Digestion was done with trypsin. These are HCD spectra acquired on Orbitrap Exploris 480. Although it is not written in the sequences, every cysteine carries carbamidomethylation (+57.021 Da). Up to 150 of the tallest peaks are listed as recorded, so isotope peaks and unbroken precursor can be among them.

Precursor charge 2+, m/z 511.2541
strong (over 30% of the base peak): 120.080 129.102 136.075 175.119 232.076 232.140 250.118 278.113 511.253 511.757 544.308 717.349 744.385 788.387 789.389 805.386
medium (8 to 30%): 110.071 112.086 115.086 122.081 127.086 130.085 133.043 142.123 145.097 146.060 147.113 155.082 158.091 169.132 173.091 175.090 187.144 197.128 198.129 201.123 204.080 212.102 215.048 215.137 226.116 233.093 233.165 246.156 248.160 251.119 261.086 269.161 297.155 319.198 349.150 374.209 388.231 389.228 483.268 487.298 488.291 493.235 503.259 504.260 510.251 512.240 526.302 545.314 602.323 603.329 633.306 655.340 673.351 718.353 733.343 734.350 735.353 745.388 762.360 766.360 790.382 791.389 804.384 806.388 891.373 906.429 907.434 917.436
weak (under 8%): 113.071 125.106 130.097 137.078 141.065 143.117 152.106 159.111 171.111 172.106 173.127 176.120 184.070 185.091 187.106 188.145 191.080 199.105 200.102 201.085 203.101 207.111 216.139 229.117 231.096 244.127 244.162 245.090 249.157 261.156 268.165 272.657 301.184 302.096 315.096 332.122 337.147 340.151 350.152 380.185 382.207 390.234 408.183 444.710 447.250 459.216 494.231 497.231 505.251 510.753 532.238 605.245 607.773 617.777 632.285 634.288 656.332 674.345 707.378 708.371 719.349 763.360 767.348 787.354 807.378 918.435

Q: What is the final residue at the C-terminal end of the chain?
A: K, that is, lysine.

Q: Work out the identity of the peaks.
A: y6 (544.308); a2 (250.118); parent^2 (511.253); immonium Y (136.075); y1-H2O (129.102); y8 (744.385); parent^2 M+1 (511.757); b2 (278.113); y1 (147.113); y6 M+1 (545.314); y7-H2O (655.340); b3 (349.150); int. PGAA (297.155); y2 (248.160); int. PGA (226.116); y7 (673.351); y8 M+1 (745.388); y3 (319.198); y1-NH3 (130.085); b2-NH3 (261.086); y6-H2O (526.302); a2 M+1 (251.119); immonium Y M+1 (137.078); y3-H2O (301.184); int. AAT (244.127); b3-NH3 (332.122); y6^2 (272.657); int. GAA (200.102); b3 M+1 (350.152)

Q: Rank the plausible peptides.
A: NYAEPGAATK - confident

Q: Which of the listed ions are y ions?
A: y1, y2, y3, y6, y7 and y8.

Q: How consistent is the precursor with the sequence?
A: +5.9 ppm, based on a calculated m/z of 511.2511.

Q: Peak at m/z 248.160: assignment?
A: Peak at m/z 248.160, assigned y2: the last 2 residues (TK), charge 1+.